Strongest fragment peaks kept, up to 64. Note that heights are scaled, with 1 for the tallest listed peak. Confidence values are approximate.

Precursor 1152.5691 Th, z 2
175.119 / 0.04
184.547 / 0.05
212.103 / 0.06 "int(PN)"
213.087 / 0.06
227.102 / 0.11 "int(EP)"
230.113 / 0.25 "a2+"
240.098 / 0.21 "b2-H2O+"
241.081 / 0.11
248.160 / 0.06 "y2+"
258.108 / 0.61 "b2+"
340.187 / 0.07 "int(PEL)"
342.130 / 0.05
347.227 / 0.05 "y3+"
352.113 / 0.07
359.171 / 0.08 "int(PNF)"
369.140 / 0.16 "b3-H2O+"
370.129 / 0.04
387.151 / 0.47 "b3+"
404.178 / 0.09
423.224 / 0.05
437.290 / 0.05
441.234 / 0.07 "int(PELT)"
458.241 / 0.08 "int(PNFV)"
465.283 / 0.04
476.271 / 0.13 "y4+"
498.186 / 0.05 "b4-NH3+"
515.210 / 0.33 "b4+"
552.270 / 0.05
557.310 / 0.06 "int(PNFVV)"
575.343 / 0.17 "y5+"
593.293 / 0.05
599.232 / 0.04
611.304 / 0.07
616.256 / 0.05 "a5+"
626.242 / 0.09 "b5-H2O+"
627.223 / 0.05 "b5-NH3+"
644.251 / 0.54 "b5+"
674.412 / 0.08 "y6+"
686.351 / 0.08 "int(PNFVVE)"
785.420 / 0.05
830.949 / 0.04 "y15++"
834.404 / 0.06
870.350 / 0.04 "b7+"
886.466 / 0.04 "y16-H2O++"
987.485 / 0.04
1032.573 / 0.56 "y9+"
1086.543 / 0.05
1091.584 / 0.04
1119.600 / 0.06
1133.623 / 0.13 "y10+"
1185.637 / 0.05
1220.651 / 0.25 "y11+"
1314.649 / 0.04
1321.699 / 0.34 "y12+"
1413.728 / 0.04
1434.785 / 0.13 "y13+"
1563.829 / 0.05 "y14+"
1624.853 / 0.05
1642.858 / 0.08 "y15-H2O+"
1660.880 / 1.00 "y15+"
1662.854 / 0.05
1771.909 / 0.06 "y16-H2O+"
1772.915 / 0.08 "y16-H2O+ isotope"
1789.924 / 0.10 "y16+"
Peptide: (cam)-AEEQEPELTSTPNFVVEVTK
Chance of being right: 0.45
Runners-up: AE(cam)EQEPELTSTPNFVVEVTK, probability 0.20
The site of the modification is ambiguous.
Neutral mass: 2303.124 Da

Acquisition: The specimen is from Mus musculus. The sample: genotype: wild type. For digestion, trypsin was used. Peptides were fragmented with HCD and the spectra were recorded on Q Exactive Plus.